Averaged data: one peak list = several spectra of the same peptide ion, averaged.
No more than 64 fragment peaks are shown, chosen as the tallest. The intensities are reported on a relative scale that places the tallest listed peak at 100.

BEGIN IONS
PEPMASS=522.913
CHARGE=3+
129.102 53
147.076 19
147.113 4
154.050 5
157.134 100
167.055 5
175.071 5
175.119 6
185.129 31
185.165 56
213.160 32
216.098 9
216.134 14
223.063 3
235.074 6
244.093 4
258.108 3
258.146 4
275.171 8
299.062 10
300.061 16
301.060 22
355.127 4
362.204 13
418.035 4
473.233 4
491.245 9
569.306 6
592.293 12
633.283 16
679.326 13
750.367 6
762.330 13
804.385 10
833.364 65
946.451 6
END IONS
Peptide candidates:
1. AISSSQENASTESKQ, near certain, 99%
Formula: C61H103N19O29
Monoisotopic mass: 1565.7169 Da
Explained intensity: 37%
Backbone bonds with an ion: 8 of 14
Taxon: Escherichia coli
Order not shown by the fragments: A1-I2, S3-N8
Peaks accounted for:
147.08 → y1
157.13 → a2
185.13 → b2
258.15 → y2-17
275.17 → y2
362.20 → y3
473.23 → y4-18
491.25 → y4
592.29 → y5
679.33 → y6
750.37 → y7

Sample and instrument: Derived from Escherichia coli. The data were collected using HCD fragmentation.